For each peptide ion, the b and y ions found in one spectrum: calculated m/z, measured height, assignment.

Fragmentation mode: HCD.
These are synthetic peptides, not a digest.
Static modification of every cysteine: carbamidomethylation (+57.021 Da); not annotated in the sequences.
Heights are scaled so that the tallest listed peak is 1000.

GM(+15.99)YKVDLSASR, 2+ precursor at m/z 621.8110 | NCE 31
m_z 175.119 h 80 label y(1)
m_z 205.064 h 290 label b(2)
m_z 262.151 h 30 label y(2)
m_z 333.188 h 40 label y(3)
m_z 368.127 h 90 label b(3)
m_z 420.220 h 160 label y(4)
m_z 438.251 h 200 label y(8)(2+)
m_z 519.783 h 240 label y(9)(2+)
m_z 533.304 h 370 label y(5)
m_z 593.300 h 50 label y(10)(2+)
m_z 595.291 h 80 label b(5)
m_z 648.331 h 680 label y(6)
m_z 710.318 h 60 label b(6)
m_z 747.400 h 1000 label y(7)
m_z 875.495 h 390 label y(8)
m_z 1038.558 h 310 label y(9)

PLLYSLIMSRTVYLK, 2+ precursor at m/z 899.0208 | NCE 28
m_z 147.113 h 650 label y(1)
m_z 211.144 h 1000 label b(2)
m_z 260.197 h 490 label y(2)
m_z 324.228 h 830 label b(3)
m_z 423.260 h 670 label y(3)
m_z 487.292 h 290 label b(4)
m_z 574.324 h 220 label b(5)
m_z 638.360 h 270 label b(11)(2+)
m_z 687.408 h 320 label b(6)
m_z 687.894 h 190 label b(12)(2+)
m_z 737.410 h 500 label y(12)(2+)
m_z 769.426 h 560 label b(13)(2+)
m_z 793.952 h 670 label y(13)(2+)
m_z 800.492 h 180 label b(7)
m_z 850.494 h 180 label y(14)(2+)
m_z 866.509 h 430 label y(7)
m_z 997.550 h 750 label y(8)
m_z 1110.634 h 620 label y(9)
m_z 1223.718 h 280 label y(10)
m_z 1310.750 h 870 label y(11)
m_z 1374.781 h 710 label b(12)
m_z 1473.813 h 630 label y(12)
m_z 1537.845 h 460 label b(13)
m_z 1650.929 h 290 label b(14)

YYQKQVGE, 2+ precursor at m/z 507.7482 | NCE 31
m_z 148.060 h 556 label y(1)
m_z 205.082 h 1000 label y(2)
m_z 327.134 h 250 label b(2)
m_z 426.217 h 167 label y(7)(2+)
m_z 432.209 h 222 label y(4)
m_z 455.193 h 250 label b(3)
m_z 560.304 h 722 label y(5)
m_z 688.362 h 806 label y(6)
m_z 711.346 h 444 label b(5)
m_z 810.414 h 139 label b(6)
m_z 851.426 h 500 label y(7)

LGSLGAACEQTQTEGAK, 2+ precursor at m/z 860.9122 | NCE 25
m_z 147.113 h 120 label y(1)
m_z 171.113 h 60 label b(2)
m_z 218.150 h 50 label y(2)
m_z 258.145 h 380 label b(3)
m_z 275.171 h 300 label y(3)
m_z 371.229 h 110 label b(4)
m_z 404.214 h 170 label y(4)
m_z 428.250 h 90 label b(5)
m_z 499.287 h 180 label b(6)
m_z 505.262 h 290 label y(5)
m_z 570.325 h 210 label b(7)
m_z 576.253 h 40 label y(10)(2+)
m_z 611.772 h 40 label y(11)(2+)
m_z 633.320 h 160 label y(6)
m_z 647.291 h 20 label y(12)(2+)
m_z 675.801 h 180 label y(13)(2+)
m_z 730.355 h 70 label b(8)
m_z 732.343 h 410 label y(14)(2+)
m_z 734.368 h 310 label y(7)
m_z 775.859 h 250 label y(15)(2+)
m_z 804.370 h 120 label y(16)(2+)
m_z 859.398 h 70 label b(9)
m_z 862.427 h 290 label y(8)
m_z 987.456 h 70 label b(10)
m_z 991.469 h 360 label y(9)
m_z 1088.504 h 40 label b(11)
m_z 1151.500 h 910 label y(10)
m_z 1216.563 h 50 label b(12)
m_z 1222.537 h 1000 label y(11)
m_z 1293.574 h 370 label y(12)
m_z 1317.610 h 30 label b(13)
m_z 1350.595 h 850 label y(13)
m_z 1446.653 h 50 label b(14)
m_z 1463.679 h 20 label y(14)
m_z 1503.674 h 10 label b(15)
m_z 1574.712 h 30 label b(16)

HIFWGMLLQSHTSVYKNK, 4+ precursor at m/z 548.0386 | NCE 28
m_z 147.113 h 133 label y(1)
m_z 251.150 h 122 label b(2)
m_z 261.156 h 144 label y(2)
m_z 398.219 h 78 label b(3)
m_z 435.570 h 89 label y(11)(3+)
m_z 473.265 h 122 label y(12)(3+)
m_z 488.764 h 167 label y(8)(2+)
m_z 532.280 h 189 label y(9)(2+)
m_z 552.314 h 22 label y(4)
m_z 584.298 h 67 label b(4)
m_z 596.309 h 389 label y(10)(2+)
m_z 641.319 h 711 label b(5)
m_z 652.852 h 1000 label y(11)(2+)
m_z 709.394 h 711 label y(12)(2+)
m_z 769.882 h 211 label b(13)(2+)
m_z 772.360 h 578 label b(6)
m_z 774.914 h 156 label y(13)(2+)
m_z 803.424 h 111 label y(14)(2+)
m_z 839.462 h 78 label y(7)
m_z 885.444 h 211 label b(7)
m_z 998.528 h 78 label b(8)
m_z 1063.553 h 89 label y(9)

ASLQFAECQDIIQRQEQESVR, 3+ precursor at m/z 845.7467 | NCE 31
m_z 159.076 h 50 label b(2)
m_z 175.119 h 70 label y(1)
m_z 272.160 h 20 label b(3)
m_z 361.219 h 60 label y(3)
m_z 400.219 h 90 label b(4)
m_z 516.265 h 20 label y(8)(2+)
m_z 547.287 h 50 label b(5)
m_z 580.294 h 50 label y(9)(2+)
m_z 618.321 h 40 label y(5)
m_z 636.836 h 120 label y(10)(2+)
m_z 693.378 h 240 label y(11)(2+)
m_z 747.363 h 20 label y(6)
m_z 750.892 h 80 label y(12)(2+)
m_z 814.921 h 110 label y(13)(2+)
m_z 894.937 h 400 label y(14)(2+)
m_z 959.458 h 450 label y(15)(2+)
m_z 994.976 h 950 label y(16)(2+)
m_z 1068.511 h 1000 label y(17)(2+)
m_z 1132.540 h 270 label y(18)(2+)
m_z 1189.082 h 20 label y(19)(2+)